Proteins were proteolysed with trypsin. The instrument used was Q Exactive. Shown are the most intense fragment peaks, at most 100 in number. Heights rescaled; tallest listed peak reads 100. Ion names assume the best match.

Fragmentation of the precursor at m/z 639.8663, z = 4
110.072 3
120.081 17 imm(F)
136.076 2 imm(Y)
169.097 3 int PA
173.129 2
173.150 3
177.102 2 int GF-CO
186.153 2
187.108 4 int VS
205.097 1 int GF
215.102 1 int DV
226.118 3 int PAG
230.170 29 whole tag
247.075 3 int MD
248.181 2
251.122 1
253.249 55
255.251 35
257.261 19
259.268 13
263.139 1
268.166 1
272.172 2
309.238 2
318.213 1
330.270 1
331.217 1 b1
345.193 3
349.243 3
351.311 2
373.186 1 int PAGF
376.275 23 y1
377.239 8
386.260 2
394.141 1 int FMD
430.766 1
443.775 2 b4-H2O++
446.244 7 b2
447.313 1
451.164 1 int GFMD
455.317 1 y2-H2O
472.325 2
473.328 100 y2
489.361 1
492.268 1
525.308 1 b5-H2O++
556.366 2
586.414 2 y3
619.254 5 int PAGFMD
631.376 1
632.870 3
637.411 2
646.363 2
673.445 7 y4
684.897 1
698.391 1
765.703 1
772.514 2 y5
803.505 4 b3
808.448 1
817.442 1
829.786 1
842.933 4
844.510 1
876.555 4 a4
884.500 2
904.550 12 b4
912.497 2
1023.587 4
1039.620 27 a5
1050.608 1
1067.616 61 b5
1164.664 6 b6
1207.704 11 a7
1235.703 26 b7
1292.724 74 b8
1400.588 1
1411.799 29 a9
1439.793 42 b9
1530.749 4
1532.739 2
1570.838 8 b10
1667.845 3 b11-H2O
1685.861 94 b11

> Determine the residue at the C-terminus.
It is lysine (K).

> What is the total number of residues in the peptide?
17 amino acid residues.

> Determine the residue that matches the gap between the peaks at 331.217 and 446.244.
Taking the difference yields 115.027, in agreement with aspartate (D), residue mass 115.027.

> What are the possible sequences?
#1 [+229.1629]-TDK[+229.1629]TYPAGFMDVVSIPK[+229.1629], probability 99%

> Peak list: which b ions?
b1, b2, b3, b4, b5, b6, b7, b8, b9, b10 and b11.

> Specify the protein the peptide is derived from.
40S ribosomal protein S4 (KIW84_034093, A0A9D5B0S8, Pisum sativum), residues 138 to 154; it is shared, with other genes numbering 3.

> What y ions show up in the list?
y1, y2, y3, y4 and y5.